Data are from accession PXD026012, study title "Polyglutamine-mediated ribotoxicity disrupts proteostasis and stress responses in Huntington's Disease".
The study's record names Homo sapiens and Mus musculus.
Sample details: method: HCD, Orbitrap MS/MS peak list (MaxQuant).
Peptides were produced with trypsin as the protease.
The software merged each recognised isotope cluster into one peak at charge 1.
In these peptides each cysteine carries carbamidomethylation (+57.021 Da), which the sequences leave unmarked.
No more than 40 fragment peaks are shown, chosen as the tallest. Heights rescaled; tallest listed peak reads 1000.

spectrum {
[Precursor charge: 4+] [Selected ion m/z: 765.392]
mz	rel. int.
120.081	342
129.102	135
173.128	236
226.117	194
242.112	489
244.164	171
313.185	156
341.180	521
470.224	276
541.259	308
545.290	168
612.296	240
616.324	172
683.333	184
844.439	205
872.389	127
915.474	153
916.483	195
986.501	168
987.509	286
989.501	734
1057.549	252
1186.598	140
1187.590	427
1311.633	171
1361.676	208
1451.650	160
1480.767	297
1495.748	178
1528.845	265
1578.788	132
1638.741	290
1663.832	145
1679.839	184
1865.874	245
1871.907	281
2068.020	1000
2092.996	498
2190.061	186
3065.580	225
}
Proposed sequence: GTLKGHNGW[Dioxidation]VTQIATTPQFPDMILSASR
ID confidence: 30%
Other candidates: another sequence or form 70%
Ion assignments:
mz,ion
989.501,y9
1361.676,y12
1311.633,b12
1495.748,b14
1578.788,b15-H2O
1679.839,b16-H2O
244.164,a3
120.081,F immonium